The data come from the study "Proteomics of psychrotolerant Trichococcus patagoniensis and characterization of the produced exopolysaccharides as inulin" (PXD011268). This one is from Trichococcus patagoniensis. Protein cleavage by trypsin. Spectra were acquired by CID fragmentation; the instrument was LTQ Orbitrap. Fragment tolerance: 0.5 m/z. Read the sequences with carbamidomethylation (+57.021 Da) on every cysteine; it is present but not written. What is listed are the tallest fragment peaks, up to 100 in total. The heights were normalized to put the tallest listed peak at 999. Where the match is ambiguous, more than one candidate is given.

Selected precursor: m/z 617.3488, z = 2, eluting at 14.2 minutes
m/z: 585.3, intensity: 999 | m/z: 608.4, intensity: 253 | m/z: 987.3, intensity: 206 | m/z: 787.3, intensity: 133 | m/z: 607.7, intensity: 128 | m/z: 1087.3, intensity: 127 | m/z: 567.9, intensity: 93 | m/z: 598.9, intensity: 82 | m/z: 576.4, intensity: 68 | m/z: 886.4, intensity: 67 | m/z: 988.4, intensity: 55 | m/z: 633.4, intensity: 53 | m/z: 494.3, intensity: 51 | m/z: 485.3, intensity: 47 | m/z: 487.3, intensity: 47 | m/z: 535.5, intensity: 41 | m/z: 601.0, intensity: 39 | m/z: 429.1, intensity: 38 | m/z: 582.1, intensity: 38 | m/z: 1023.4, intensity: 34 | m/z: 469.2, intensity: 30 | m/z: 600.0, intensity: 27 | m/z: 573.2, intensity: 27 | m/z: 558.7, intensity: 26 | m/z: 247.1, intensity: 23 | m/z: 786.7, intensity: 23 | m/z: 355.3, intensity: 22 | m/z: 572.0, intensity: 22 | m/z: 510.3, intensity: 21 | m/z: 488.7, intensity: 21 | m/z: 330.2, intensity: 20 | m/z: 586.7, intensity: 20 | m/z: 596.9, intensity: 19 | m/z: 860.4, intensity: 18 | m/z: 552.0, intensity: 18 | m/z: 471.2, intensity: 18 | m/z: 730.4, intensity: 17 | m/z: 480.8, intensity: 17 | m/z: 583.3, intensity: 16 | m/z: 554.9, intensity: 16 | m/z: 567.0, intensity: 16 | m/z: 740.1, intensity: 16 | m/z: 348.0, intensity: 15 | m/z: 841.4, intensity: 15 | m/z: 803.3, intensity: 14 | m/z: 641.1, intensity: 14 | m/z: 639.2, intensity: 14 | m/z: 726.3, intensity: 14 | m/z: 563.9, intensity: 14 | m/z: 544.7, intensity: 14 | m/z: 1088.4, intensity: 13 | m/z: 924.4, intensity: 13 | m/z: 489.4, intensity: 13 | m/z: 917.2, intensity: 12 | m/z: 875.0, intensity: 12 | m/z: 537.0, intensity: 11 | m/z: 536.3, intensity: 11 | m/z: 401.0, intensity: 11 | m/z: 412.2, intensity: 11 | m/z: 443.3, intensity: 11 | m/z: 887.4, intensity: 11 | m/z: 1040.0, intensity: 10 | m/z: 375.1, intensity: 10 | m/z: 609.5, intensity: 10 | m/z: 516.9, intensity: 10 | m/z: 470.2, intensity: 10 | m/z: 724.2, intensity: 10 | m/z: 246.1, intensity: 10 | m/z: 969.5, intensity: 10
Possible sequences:
1) VM(+15.99)TVGDKQLVK - very strong
Mods: oxidation on M2; Elemental formula: C53H96N14O17S; Precursor mass error: +2.6 ppm; Backbone bonds with an ion: 6 of 10; From protein: Glyceraldehyde-3-phosphate dehydrogenase (C8U37_105161, A0A2T5IN64); Position in protein: 298-308; Organism: Trichococcus patagoniensis; Neutral mass: 1232.683 Da; Stretches of unproven order: G5-K7, Q8-V10
What each peak is: 487.3 is y4; 787.3 is y7; 886.4 is y8; 987.3 is y9; 494.3 is y9++; 567.9 is y10++; 247.1 is b2; 1087.3 is b10; 469.2 is y4-H2O; 558.7 is y10-H2O++; 429.1 is b4-H2O; 601.0 is b6-H2O; 608.4 is precursor-H2O++; 887.4 is y8 isotope; 1088.4 is b10 isotope